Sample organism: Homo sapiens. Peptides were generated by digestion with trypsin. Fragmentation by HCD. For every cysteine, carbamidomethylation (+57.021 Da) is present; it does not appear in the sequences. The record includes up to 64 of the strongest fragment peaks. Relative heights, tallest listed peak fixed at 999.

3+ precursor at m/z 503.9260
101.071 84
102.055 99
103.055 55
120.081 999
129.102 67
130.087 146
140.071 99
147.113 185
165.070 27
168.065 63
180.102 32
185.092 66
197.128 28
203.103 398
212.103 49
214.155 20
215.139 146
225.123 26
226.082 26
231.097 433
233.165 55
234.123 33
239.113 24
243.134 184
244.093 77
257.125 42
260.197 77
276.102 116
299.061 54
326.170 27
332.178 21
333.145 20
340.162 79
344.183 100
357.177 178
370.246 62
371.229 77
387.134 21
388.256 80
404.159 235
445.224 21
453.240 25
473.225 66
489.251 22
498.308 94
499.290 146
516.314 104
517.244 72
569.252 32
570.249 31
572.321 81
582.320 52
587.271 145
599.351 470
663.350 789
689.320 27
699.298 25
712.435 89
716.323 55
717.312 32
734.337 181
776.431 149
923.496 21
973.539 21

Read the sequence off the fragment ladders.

At charge 3+, a precursor m/z of 503.9260 gives a neutral mass of 1508.756 Da.

The y ladder begins at 19.018 (water plus a proton) and is read from the C-terminus:
y1 147.113: +128.095 = K
y2 260.197: +113.084 = L/I
y3 388.256: +128.059 = Q
y4 516.314: +128.058 = Q
y5 663.350: +147.036 = M(+15.99)
y6 776.431: +113.081 = L/I
y7 923.496: +147.065 = F
Mass difference, last y ion to MH+: 586.27 = an unread stretch

b ladder as read from the N-terminus, with a proton (1.007) as the base:
b2 231.097: +230.090 = a gap (could be E + T, or M + V, in either order)
b3 344.183: +113.086 = L/I
b4 473.225: +129.042 = E
b5 587.271: +114.046 = N
b6 734.337: +147.066 = F

Sequence with mass gaps: (230.090 Da)LENFLM(ox)QQLK. I and L are not distinguished.

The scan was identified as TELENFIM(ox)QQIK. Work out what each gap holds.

- TE: calculated 230.090, observed 230.090
Calculated mass 1508.754 Da; observed 1508.756 Da.

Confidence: confident, 99%
Fragment matches:
* 147.113 = y1
* 260.197 = y2
* 388.256 = y3
* 516.314 = y4
* 663.350 = y5
* 332.178 = y5++
* 776.431 = y6
* 923.496 = y7
* 231.097 = b2
* 344.183 = b3
* 473.225 = b4
* 587.271 = b5
* 734.337 = b6
* 129.102 = y1-H2O
* 130.087 = y1-NH3
* 370.246 = y3-H2O
* 371.229 = y3-NH3
* 499.290 = y4-NH3
* 599.351 = y5-CH4SO
* 712.435 = y6-CH4SO
* 326.170 = b3-H2O
* 569.252 = b5-H2O
* 716.323 = b6-H2O
* 717.312 = b6-NH3
* 203.103 = a2
* 215.139 = int(EL-CO)
* 225.123 = int(EL-H2O)
* 226.082 = int(EN-H2O)
* 243.134 = int(EL)
* 244.093 = int(EN)
* 257.125 = int(QQ)
* 276.102 = int(M(ox)Q)
* 357.177 = int(LEN)
* 404.159 = int(M(ox)QQ)
* 517.244 = int(IM(ox)QQ)
* 101.071 = Imm-Q
* 102.055 = Imm-E
* 120.081 = Imm-F